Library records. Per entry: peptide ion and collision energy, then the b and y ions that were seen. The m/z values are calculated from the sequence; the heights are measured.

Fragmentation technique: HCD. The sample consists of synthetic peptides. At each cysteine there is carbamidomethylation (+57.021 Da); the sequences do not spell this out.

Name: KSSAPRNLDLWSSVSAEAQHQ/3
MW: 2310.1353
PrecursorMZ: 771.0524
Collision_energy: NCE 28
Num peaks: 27
147.076 10 y1
216.134 1 b2
284.135 8 y2
374.203 1 b4
412.194 1 y3
483.231 3 y4
485.259 6 b9(2+)
541.801 5 b10(2+)
612.274 2 y5
634.841 8 b11(2+)
678.357 9 b12(2+)
683.311 5 y6
721.873 6 b13(2+)
771.407 100 b14(2+)
814.923 3 b15(2+)
850.442 2 b16(2+)
869.411 4 y8
914.963 2 b17(2+)
950.482 1 b18(2+)
956.443 7 y9
969.511 4 b9
1014.511 3 b19(2+)
1043.475 7 y10
1048.511 2 y19(2+)
1082.595 5 b10
1083.040 3 b20(2+)
1092.027 5 y20(2+)

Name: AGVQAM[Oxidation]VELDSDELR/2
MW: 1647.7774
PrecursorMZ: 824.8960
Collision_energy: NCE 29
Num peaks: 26
129.066 2 b2
175.119 15 y1
228.134 55 b3
288.203 19 y2
356.193 33 b4
417.246 18 y3
427.230 25 b5
532.273 8 y4
574.265 22 b6
611.785 3 y10(2+)
619.305 41 y5
647.303 2 y11(2+)
673.334 12 b7
711.332 13 y12(2+)
734.332 50 y6
760.867 5 y13(2+)
789.377 1 y14(2+)
802.376 6 b8
847.416 57 y7
915.460 3 b9
976.458 100 y8
1030.487 2 b10
1075.527 72 y9
1222.562 48 y10
1293.599 61 y11
1421.658 8 y12

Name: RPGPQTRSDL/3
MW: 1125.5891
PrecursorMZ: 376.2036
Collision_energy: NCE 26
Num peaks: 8
132.102 16 y1
254.161 100 b2
311.183 40 b3
408.714 13 y7(2+)
490.262 14 y4
498.254 51 b9(2+)
591.310 48 y5
719.368 25 y6

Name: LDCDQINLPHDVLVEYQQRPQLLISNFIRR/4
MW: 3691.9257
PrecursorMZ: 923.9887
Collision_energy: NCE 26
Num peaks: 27
175.119 6 y1
229.118 4 b2
389.149 7 b3
504.176 6 b4
632.234 11 b5
644.702 3 y15(3+)
745.319 10 b6
758.434 3 y18(3+)
791.457 4 y19(3+)
829.799 2 y20(3+)
859.361 6 b7
875.486 6 y21(3+)
892.446 3 b22(3+)
907.836 100 y22(3+)
945.531 18 y23(3+)
972.445 8 b8
983.545 43 y24(3+)
1021.240 15 y25(3+)
1031.071 2 y16(2+)
1063.926 6 y26(3+)
1080.605 2 y17(2+)
1102.269 7 y27(3+)
1137.147 3 y18(2+)
1155.612 3 y28(3+)
1173.612 2 b29(3+)
1186.682 2 y19(2+)
1244.195 3 y20(2+)

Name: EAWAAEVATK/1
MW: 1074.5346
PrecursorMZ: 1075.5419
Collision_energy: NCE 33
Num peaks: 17
147.113 17 y1
201.087 28 b2
248.160 39 y2
319.198 50 y3
387.166 73 b3
418.266 65 y4
458.203 100 b4
529.241 62 b5
547.309 34 y5
618.346 35 y6
658.283 83 b6
689.383 22 y7
757.352 28 b7
828.389 11 b8
875.462 12 y8
929.436 3 b9
946.499 2 y9

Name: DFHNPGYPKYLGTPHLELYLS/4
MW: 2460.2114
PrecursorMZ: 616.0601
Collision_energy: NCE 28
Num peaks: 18
106.050 44 y1
110.071 6 immonium H
219.134 15 y2
263.103 2 b2
400.162 6 b3
514.204 9 b4
575.611 11 b15(3+)
613.306 11 b16(3+)
656.320 69 b17(3+)
688.026 3 y18(3+)
694.014 100 b18(3+)
733.713 2 y19(3+)
748.369 23 b19(3+)
831.342 7 b7
919.455 2 b16(2+)
983.976 2 b17(2+)
1040.518 7 b18(2+)
1122.050 4 b19(2+)

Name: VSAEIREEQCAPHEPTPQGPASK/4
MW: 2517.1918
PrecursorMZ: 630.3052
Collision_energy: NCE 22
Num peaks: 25
187.108 22 b2
342.687 7 y7(2+)
387.187 2 b4
441.738 3 y9(2+)
457.733 1 b8(2+)
459.256 2 y5
546.251 5 b14(3+)
601.777 2 b10(2+)
612.284 7 b16(3+)
623.315 3 y12(2+)
644.635 1 b17(3+)
658.833 1 y13(2+)
673.650 4 y18(3+)
684.367 6 y7
711.344 11 y19(3+)
738.849 3 y14(2+)
754.352 19 b13(2+)
754.359 19 y20(3+)
778.038 100 y21(3+)
802.878 2 y15(2+)
807.048 81 y22(3+)
818.873 2 b14(2+)
882.468 3 y9
914.458 11 b8
917.923 4 b16(2+)

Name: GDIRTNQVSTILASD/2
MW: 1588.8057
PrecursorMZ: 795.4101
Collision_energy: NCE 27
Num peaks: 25
134.045 7 y1
221.077 69 y2
286.140 2 b3
292.114 30 y3
393.199 7 b7(2+)
405.198 28 y4
442.241 8 b4
442.733 36 b8(2+)
518.282 7 y5
536.773 22 b10(2+)
543.289 3 b5
593.315 47 b11(2+)
619.330 3 y6
649.857 37 b12(2+)
657.331 5 b6
685.375 24 b13(2+)
706.362 4 y7
728.891 12 b14(2+)
785.390 26 b7
884.458 51 b8
971.490 24 b9
1072.538 52 b10
1185.622 100 b11
1298.706 41 b12
1369.743 15 b13

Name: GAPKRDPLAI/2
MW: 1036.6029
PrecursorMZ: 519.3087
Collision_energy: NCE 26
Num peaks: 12
129.066 7 b2
132.102 7 y1
203.139 8 y2
354.214 31 b4
413.276 18 y4
418.243 28 b8(2+)
453.761 32 b9(2+)
455.279 100 y8(2+)
625.342 31 b6
812.499 4 y7
835.478 6 b8
909.552 9 y8